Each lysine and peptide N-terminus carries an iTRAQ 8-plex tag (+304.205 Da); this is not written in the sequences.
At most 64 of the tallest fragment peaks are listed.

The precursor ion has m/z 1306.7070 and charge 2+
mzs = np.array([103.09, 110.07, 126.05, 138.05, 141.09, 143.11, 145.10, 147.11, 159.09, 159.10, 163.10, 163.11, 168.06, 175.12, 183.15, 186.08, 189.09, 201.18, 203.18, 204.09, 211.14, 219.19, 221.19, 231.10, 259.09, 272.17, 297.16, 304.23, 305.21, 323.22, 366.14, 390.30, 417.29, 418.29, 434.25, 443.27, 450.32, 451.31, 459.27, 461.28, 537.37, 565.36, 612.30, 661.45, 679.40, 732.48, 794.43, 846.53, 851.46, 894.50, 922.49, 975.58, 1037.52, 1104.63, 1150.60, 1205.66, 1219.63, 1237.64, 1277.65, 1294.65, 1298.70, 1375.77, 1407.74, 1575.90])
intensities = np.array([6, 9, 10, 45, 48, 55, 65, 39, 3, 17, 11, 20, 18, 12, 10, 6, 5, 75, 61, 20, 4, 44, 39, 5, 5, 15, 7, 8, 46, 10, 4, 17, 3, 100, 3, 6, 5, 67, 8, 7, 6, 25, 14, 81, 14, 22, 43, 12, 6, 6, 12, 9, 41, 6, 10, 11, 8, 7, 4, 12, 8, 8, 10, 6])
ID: IFNN[Deamidated]GADLSGITEENAPLK (99%)
Monoisotopic mass: 2611.3955 Da | Matched intensity: 46% | Bonds covered: 17 of 18 | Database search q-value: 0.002 | Observed mass: 2611.399 Da | Residues the ladder does not order: P17-L18
Matched peaks:
internal-PL-CO 183.15
internal-PL 211.14
internal-TE 231.10
internal-EE 259.09
whole tag 305.21
a1 390.30
b1 418.29
y1 451.31
a2 537.37
b2 565.36
y3 661.45
b3 679.40
y4 732.48
b4 794.43
y5 846.53
b5 851.46
b6 922.49
y6 975.58
b7 1037.52
y7 1104.63
b8 1150.60
y8 1205.66
b9-H2O 1219.63
b9 1237.64
b10-NH3 1277.65
b10 1294.65
y10 1375.77
b11 1407.74
y12 1575.90

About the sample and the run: Sample conditions: organism: Mus musculus; strain: C57BL/6; material: circulating small extracellular vesicles from blood; extract: ultracentrifugation-purified small extracellular vesicles, tryptic peptides; diet: control diet and high fat diet samples mixed (iTRAQ). Protein digestion was performed with trypsin. Measured on Q Exactive.